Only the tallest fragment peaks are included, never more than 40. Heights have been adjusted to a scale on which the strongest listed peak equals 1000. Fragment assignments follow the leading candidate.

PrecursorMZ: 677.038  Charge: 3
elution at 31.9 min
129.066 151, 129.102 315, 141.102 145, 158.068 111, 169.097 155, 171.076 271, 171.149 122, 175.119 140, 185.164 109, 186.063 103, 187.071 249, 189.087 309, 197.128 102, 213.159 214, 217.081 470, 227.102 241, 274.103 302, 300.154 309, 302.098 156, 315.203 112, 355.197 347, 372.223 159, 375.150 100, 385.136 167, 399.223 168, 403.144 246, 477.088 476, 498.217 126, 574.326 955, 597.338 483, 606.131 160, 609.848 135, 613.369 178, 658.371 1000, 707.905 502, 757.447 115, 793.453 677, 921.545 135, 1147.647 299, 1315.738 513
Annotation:
mz,ion
129.102,y1-H2O
141.102,int(PA-CO)
169.097,int(PA)
185.164,int(LV-CO)
187.071,int(GE)
189.087,a2
197.128,int(VP)
213.159,int(LV)
217.081,b2
227.102,int(PE)
274.103,b3
300.154,int(GEL)
302.098,int(N[+0.9840]GE)
315.203,y3
355.197,y4-NH3
372.223,y4
375.150,a4
385.136,b4-H2O
399.223,int(GELV)
403.144,b4
498.217,b5-H2O
574.326,y11 2+
597.338,y6
609.848,y12 2+
658.371,y13 2+
707.905,y14 2+
757.447,y15 2+
793.453,y8
921.545,y9
1147.647,y11
1315.738,y13
Candidates:
* TN[+0.9840]GELVVPAPEKPVPQGPAK	98%
Molecular formula: C91H149N23O29; Theoretical neutral mass: 2028.0892 Da; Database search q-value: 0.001; Order not shown by the fragments: T1-N2, P10-E11, P13-V14, P15-Q16, P18-K20

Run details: Enzymatic digestion was performed using trypsin. Acquisition details: instrument Q Exactive, fragmentation HCD.